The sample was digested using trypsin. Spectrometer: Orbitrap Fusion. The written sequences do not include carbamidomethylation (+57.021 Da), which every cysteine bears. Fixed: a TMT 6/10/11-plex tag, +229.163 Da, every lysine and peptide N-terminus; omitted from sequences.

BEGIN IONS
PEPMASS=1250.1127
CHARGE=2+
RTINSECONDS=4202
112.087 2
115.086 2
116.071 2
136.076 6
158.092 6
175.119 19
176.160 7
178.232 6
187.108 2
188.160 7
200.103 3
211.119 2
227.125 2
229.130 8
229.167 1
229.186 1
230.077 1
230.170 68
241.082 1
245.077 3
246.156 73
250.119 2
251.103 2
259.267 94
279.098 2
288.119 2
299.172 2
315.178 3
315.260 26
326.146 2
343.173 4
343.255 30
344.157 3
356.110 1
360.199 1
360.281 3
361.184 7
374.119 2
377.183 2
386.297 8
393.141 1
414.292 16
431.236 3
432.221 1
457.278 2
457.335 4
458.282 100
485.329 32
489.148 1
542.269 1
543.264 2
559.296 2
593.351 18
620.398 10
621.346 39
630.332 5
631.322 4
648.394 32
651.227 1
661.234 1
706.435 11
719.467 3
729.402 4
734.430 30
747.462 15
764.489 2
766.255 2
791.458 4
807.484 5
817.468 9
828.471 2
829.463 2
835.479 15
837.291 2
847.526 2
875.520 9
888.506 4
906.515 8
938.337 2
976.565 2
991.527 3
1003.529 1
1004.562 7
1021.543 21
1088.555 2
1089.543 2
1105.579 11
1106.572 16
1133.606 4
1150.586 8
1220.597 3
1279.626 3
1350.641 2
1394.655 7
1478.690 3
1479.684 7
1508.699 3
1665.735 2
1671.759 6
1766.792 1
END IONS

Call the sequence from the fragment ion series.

The precursor sits at m/z 1250.1127 with charge 2+, so the neutral mass is 2498.211 Da.

From a start of water plus a proton (19.018), the y ions read from the C-terminal end:
y1 175.119: +156.101 = R
y2 246.156: +71.037 = A
y3 360.199: +114.043 = N
y4 431.236: +71.037 = A
y5 559.296: +128.060 = Q
y6 630.332: +71.036 = A
y7 729.402: +99.070 = V
y8 828.471: +99.069 = V
y9 991.527: +163.056 = Y
y10 1105.579: +114.052 = N
y11 1220.597: +115.018 = D
y13 1478.690: +258.093 = a mass that would fit E + E
Spacing between the final y ion and MH+: 1020.53 = a gap of unknown composition

In the b series, reading runs from the N-terminus and begins at a proton (1.007):
b1 343.255: +342.248 = L/I with the terminal +229.16
b2 458.282: +115.027 = D
b3 621.346: +163.064 = Y
b4 734.430: +113.084 = L/I
b5 835.479: +101.049 = T
b6 906.515: +71.036 = A
b7 1021.543: +115.028 = D
b8 1150.586: +129.043 = E
b9 1279.626: +129.040 = E
b10 1394.655: +115.029 = D
b11 1508.699: +114.044 = N
b12 1671.759: +163.060 = Y

IDYLTADEEDNYVVAQANAR is the matched peptide, and its calculated mass is 2498.213 Da. The mass differences alone cannot distinguish L from I.

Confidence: 0.99
Peak identities:
175.119  y1
246.156  y2
360.199  y3
431.236  y4
559.296  y5
630.332  y6
729.402  y7
828.471  y8
991.527  y9
1105.579  y10
1220.597  y11
1478.690  y13
343.255  b1
458.282  b2
621.346  b3
734.430  b4
835.479  b5
906.515  b6
1021.543  b7
1150.586  b8
1279.626  b9
1394.655  b10
1508.699  b11
1671.759  b12
158.092  y1-NH3
229.130  y2-NH3
343.173  y3-NH3
542.269  y5-NH3
1088.555  y10-NH3
817.468  b5-H2O
888.506  b6-H2O
1003.529  b7-H2O
315.260  a1
593.351  a3
706.435  a4
807.484  a5
200.103  internal-AQ
230.077  internal-DN
245.077  internal-DE
251.103  internal-DY-CO
279.098  internal-DY
288.119  internal-TAD
299.172  internal-VAQ
356.110  internal-DEE-H2O
374.119  internal-DEE
377.183  internal-NYV
393.141  internal-DNY
489.148  internal-DEED
112.087  immonium R-NH3
136.076  immonium Y
230.170  intact tag